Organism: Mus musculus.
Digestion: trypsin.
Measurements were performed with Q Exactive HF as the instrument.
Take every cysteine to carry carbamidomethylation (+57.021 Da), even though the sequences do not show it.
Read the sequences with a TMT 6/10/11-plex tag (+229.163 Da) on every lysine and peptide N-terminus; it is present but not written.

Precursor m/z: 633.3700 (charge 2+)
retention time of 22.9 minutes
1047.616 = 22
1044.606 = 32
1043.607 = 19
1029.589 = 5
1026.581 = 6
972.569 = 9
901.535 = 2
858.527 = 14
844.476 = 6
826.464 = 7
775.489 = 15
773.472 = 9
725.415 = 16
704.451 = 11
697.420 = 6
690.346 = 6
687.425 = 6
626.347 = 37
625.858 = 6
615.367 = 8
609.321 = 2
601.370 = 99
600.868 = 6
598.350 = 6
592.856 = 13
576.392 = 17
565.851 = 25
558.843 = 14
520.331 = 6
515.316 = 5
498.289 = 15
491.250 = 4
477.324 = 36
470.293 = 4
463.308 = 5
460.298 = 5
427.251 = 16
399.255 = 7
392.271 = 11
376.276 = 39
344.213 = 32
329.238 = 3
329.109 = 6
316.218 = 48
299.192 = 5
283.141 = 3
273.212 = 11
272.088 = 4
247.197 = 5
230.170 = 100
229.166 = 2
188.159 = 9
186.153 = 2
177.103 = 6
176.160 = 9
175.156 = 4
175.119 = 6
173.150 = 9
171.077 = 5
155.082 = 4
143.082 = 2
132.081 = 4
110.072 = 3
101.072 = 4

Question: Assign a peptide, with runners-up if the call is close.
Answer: NM(ox)AQVTK
Chance of being right: 99%
Next best: none close

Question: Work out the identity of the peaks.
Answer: [(230.170, "whole tag"), (601.370, "parent-64^2"), (316.218, "a1"), (376.276, "y1"), (626.347, "b4-64"), (477.324, "y2"), (344.213, "b1"), (576.392, "y3"), (427.251, "b2-64"), (725.415, "b5-64"), (775.489, "y5"), (498.289, "b3-64"), (858.527, "y6-64"), (704.451, "y4"), (826.464, "b6-64"), (690.346, "b4"), (687.425, "y4-17"), (460.298, "y2-17"), (101.072, "immonium Q"), (491.250, "b2")]

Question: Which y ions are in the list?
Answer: y1, y2, y3, y4 and y5.

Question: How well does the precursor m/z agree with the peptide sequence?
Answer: Computed m/z 633.3680, giving +3.1 ppm error.

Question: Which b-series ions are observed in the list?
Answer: b1, b2 and b4.

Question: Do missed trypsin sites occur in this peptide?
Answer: No missed sites.